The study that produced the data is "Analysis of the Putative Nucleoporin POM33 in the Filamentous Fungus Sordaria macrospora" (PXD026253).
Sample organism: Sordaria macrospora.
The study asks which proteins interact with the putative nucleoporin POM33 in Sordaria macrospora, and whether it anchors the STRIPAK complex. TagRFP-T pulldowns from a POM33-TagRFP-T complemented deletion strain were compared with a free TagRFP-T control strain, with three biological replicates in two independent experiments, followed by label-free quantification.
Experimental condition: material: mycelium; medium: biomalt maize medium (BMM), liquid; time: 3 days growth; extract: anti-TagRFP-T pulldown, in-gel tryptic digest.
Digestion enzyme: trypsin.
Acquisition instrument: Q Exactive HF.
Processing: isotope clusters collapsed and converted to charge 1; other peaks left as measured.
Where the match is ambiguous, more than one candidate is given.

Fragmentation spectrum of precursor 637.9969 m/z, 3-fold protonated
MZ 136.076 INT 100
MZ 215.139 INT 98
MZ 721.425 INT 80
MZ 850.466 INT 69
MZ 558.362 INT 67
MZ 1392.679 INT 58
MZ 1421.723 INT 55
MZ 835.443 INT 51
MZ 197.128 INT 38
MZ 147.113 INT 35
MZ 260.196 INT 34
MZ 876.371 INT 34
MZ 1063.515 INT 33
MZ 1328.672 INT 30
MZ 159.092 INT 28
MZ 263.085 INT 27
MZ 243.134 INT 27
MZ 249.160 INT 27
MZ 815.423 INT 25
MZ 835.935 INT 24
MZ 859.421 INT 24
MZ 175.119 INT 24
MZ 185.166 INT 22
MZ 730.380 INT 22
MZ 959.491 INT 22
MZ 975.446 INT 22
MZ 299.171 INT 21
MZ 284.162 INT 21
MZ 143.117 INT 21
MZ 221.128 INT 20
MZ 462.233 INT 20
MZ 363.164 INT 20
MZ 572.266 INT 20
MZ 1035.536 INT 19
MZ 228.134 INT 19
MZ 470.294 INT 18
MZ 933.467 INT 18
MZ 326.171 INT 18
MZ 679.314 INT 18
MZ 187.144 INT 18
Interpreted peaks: 147.11 is y1 +K, 260.20 is y2 +I, 558.36 is y5 +AQV, 721.43 is y6 +Y, 850.47 is y7 +E, 1035.54 is y9 +GQ, 1421.72 is y12 +KEE, 243.13 is b2 +EL, 470.29 is y4-17, 326.17 is b3-18, 730.38 is b6-18, 859.42 is b7-18, 215.14 is a2, 228.13 is internal-QV, 299.17 is internal-AQV, 363.16 is internal-YAQ, 462.23 is internal-YAQV, 136.08 is immonium Y
Candidate: ELTFKEEGQEYAQVIK, confident
Chemical formula: C86H134N20O29 | Mass error: +3.3 ppm | Matched intensity: 56% | From protein: Eukaryotic translation initiation factor 1A (SMACR_05206, A0A8S8ZUY7) | Protein positions: 25-40 | Protein's organism: Sordaria macrospora | Precursor neutral mass: 1910.969 Da